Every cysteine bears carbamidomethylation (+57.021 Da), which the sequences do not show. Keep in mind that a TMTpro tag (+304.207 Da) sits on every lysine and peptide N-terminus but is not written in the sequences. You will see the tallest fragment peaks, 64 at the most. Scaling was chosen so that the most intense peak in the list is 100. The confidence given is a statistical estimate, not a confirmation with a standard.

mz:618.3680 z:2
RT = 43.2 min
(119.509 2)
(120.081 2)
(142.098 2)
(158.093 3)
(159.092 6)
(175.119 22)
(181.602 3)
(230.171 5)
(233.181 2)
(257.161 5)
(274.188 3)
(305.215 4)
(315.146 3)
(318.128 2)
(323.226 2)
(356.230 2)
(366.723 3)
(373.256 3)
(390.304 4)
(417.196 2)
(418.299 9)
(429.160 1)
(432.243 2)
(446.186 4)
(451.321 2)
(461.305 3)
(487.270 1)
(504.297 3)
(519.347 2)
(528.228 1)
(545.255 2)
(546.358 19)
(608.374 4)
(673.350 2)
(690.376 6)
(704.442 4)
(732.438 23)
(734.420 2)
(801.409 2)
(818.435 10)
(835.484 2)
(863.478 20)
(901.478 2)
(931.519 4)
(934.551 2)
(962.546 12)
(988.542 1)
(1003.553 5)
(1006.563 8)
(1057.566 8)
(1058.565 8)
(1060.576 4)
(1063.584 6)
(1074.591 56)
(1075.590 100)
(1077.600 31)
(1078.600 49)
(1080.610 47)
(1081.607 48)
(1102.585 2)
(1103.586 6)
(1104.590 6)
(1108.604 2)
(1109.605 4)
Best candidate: LQWMVVR [very high, 99%]
Intensity explained: 29%; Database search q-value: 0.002; Protein: Large ribosomal subunit protein eL28 (Rpl28, P41105); Residues: 5-11; Cleavage: one end was not made by the enzyme
Peak annotations: y1-NH3 = 158.093; immonium W = 159.092; y1 = 175.119; y2-NH3 = 257.161; y2 = 274.188; tag ion = 305.215; y3-NH3 = 356.230; y3 = 373.256; a1 = 390.304; internal WMV = 417.196; b1 = 418.299; internal QWM = 446.186; y4-NH3 = 487.270; y4 = 504.297; internal QWMV = 545.255; b2 = 546.358; y5-NH3 = 673.350; y5 = 690.376; a3 = 704.442; b3 = 732.438; y6-NH3 = 801.409; y6 = 818.435; a4 = 835.484; b4 = 863.478; a5 = 934.551; b5 = 962.546

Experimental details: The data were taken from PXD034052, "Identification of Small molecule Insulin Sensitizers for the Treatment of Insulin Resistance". The sample was prepared from Mus musculus. Conditions of this sample: multiplex: pooled TMTpro-16plex channels of mixed experimental conditions. Digested with trypsin. Instrument = Orbitrap Eclipse; fragmentation = HCD.